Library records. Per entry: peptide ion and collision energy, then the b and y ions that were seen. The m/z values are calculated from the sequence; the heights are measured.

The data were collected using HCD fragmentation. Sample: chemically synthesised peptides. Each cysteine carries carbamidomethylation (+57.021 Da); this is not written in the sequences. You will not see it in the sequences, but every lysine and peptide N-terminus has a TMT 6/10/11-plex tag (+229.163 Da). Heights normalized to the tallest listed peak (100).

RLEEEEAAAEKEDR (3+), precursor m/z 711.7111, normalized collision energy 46
175.119	100% [y1]
193.639	4% [b1(2+)]
290.146	34% [y2]
314.703	6% [b3(2+)]
379.224	8% [b4(2+)]
386.271	17% [b1]
388.727	5% [y4(2+)]
419.188	4% [y3]
443.745	14% [b5(2+)]
453.248	1% [y5(2+)]
488.767	2% [y6(2+)]
499.355	2% [b2]
508.267	25% [b6(2+)]
524.285	2% [y7(2+)]
543.785	14% [b7(2+)]
559.804	5% [y8(2+)]
579.304	10% [b8(2+)]
614.822	2% [b9(2+)]
624.325	2% [y9(2+)]
628.398	9% [b3]
679.344	2% [b10(2+)]
688.846	2% [y10(2+)]
757.441	9% [b4]
776.446	5% [y4]
874.431	3% [y13(2+)]
886.483	10% [b5]
905.489	2% [y5]
976.526	4% [y6]
1015.526	12% [b6]
1047.563	3% [y7]
1086.563	5% [b7]
1118.600	4% [y8]
1157.600	5% [b8]
1228.637	2% [b9]
1247.643	1% [y9]
1357.680	5% [b10]
1376.686	2% [y10]

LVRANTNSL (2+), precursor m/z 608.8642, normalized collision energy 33
132.102	14% [y1]
219.134	60% [y2]
333.177	8% [y3]
335.234	6% [b4(2+)]
343.254	33% [b1]
392.256	20% [b5(2+)]
434.225	28% [y4]
442.323	19% [b2]
442.779	12% [b6(2+)]
499.801	76% [b7(2+)]
543.317	100% [b8(2+)]
598.424	7% [b3]
669.461	3% [b4]
775.406	5% [y7]
874.474	15% [y8]
884.552	4% [b6]
998.594	8% [b7]
1085.626	2% [b8]

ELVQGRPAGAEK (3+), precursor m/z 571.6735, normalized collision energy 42
359.213	89% [b1]
376.276	72% [y1]
401.237	20% [y6(2+)]
456.777	48% [b6(2+)]
472.297	95% [b2]
505.318	32% [y2]
507.798	11% [y8(2+)]
571.365	100% [b3]
571.828	14% [y9(2+)]
576.355	18% [y3]
604.851	5% [b10(2+)]
621.362	19% [y10(2+)]
633.377	60% [y4]
669.372	19% [b11(2+)]
677.904	45% [y11(2+)]
699.424	39% [b4]
704.414	39% [y5]
756.445	21% [b5]
801.467	100% [y6]

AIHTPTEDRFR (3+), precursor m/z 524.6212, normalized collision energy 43
175.119	33% [y1]
239.648	21% [y3(2+)]
276.179	26% [b3(2+)]
297.161	14% [y4(2+)]
301.207	52% [b1]
322.187	17% [y2]
326.703	12% [b4(2+)]
361.683	2% [y5(2+)]
412.206	1% [y6(2+)]
414.291	100% [b2]
460.733	18% [y7(2+)]
478.288	12% [y3]
511.257	3% [y8(2+)]
551.350	24% [b3]
579.786	2% [y9(2+)]
593.315	6% [y4]
625.838	1% [b9(2+)]
636.328	2% [y10(2+)]
652.398	4% [b4]
823.406	3% [y6]
920.458	5% [y7]
1021.506	2% [y8]

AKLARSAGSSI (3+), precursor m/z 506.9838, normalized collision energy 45
132.102	100% [y1]
219.134	90% [y2]
301.207	33% [b1]
306.166	5% [y3]
329.736	43% [b2(2+)]
386.278	64% [b3(2+)]
421.797	76% [b4(2+)]
499.847	10% [b5(2+)]
543.363	10% [b6(2+)]
578.882	7% [b7(2+)]
607.393	12% [b8(2+)]
609.872	14% [y10(2+)]
650.909	9% [b9(2+)]
658.465	7% [b2]
677.358	3% [y7]
694.425	3% [b10(2+)]
748.395	17% [y8]
771.549	3% [b3]
842.586	5% [b4]
861.479	12% [y9]

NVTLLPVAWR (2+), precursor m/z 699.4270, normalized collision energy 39
175.119	93% [y1]
344.213	100% [b1]
361.198	12% [y2]
432.235	11% [y3]
443.282	42% [b2]
531.304	3% [y4]
544.329	45% [b3]
628.357	37% [y5]
657.413	75% [b4]
741.441	14% [y6]
770.497	85% [b5]
854.525	13% [y7]
867.550	2% [b6]
955.572	28% [y8]
966.619	9% [b7]
1037.656	8% [b8]
1054.641	14% [y9]

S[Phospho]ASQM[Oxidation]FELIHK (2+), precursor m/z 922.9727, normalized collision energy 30
376.276	69% [y1]
397.169	20% [b1]
468.206	3% [b2]
513.335	100% [y2]
555.238	4% [b3]
626.419	30% [y3]
683.296	5% [b4]
739.503	23% [y4]
830.332	5% [b5]
868.545	9% [y5]
1015.614	15% [y6]
1162.649	5% [y7]
1219.527	3% [b8]
1332.611	5% [b9]
1377.740	3% [y9]
1448.777	4% [y10]
1469.670	3% [b10]

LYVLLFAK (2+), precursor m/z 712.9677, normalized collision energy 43
343.254	87% [b1]
376.276	68% [y1]
447.313	47% [y2]
506.318	100% [b2]
594.381	46% [y3]
605.386	73% [b3]
707.465	17% [y4]
718.470	59% [b4]
820.549	24% [y5]
831.554	21% [b5]
1082.681	17% [y7]

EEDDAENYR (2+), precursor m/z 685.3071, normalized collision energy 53
175.119	76% [y1]
338.182	13% [y2]
359.213	28% [b1]
452.225	15% [y3]
488.255	16% [b2]
603.282	38% [b3]
652.305	19% [y5]
718.309	100% [b4]
767.332	5% [y6]
789.346	15% [b5]

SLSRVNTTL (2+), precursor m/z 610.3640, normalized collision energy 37
132.102	21% [y1]
233.150	71% [y2]
317.202	50% [b1]
334.197	7% [y3]
337.213	82% [b4(2+)]
386.748	11% [b5(2+)]
430.286	57% [b2]
443.769	43% [b6(2+)]
494.293	43% [b7(2+)]
517.318	39% [b3]
544.817	100% [b8(2+)]
673.419	11% [b4]
772.488	11% [b5]
790.442	32% [y7]
903.526	46% [y8]

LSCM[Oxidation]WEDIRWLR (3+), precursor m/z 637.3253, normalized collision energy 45
175.119	67% [y1]
288.203	10% [y2]
315.695	5% [y4(2+)]
343.254	33% [b1]
372.237	100% [y5(2+)]
429.751	6% [y6(2+)]
430.286	26% [b2]
474.282	31% [y3]
590.317	34% [b3]
630.383	1% [y4]
737.352	3% [b4]
743.468	6% [y5]
858.494	2% [y6]
987.537	2% [y7]

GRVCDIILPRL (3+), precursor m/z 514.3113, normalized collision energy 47
132.102	2% [y1]
222.150	10% [b2(2+)]
249.674	1% [y4(2+)]
287.192	6% [b1]
288.203	2% [y2]
351.700	3% [b4(2+)]
385.256	24% [y3]
409.213	100% [b5(2+)]
465.755	26% [b6(2+)]
498.340	31% [y4]
522.297	18% [b7(2+)]
542.361	3% [b3]
578.839	3% [b8(2+)]
611.424	27% [y5]
724.508	7% [y6]
817.419	13% [b5]
839.535	3% [y7]
930.503	7% [b6]
999.566	4% [y8]
1043.587	3% [b7]